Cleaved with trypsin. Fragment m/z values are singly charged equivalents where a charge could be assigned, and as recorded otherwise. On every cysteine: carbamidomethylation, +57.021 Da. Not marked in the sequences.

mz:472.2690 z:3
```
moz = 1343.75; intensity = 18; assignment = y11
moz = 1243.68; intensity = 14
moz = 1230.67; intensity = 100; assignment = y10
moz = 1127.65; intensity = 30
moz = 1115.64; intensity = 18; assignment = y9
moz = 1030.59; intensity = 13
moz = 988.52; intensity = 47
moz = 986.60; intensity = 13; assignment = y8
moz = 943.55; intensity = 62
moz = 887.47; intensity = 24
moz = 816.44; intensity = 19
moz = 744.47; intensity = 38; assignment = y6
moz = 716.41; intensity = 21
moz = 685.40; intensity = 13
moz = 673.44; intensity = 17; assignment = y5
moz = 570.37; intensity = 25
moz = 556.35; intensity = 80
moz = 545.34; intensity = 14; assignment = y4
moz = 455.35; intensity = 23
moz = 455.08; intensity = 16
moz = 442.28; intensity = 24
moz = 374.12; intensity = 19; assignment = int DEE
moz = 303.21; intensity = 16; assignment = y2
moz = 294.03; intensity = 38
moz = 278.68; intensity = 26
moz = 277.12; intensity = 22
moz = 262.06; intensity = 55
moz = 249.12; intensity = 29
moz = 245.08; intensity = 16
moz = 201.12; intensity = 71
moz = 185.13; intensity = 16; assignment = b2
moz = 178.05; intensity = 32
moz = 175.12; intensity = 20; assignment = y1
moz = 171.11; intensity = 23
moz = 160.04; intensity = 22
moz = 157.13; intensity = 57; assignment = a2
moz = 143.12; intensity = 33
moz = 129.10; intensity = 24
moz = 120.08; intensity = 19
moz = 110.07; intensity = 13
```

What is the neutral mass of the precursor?
By the relation M = (m/z − 1.00728) × 3, M is 1413.785 Da.

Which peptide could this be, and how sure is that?
ALDEELAKLEKR (near certain)

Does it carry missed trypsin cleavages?
2 missed: after K8 and K11.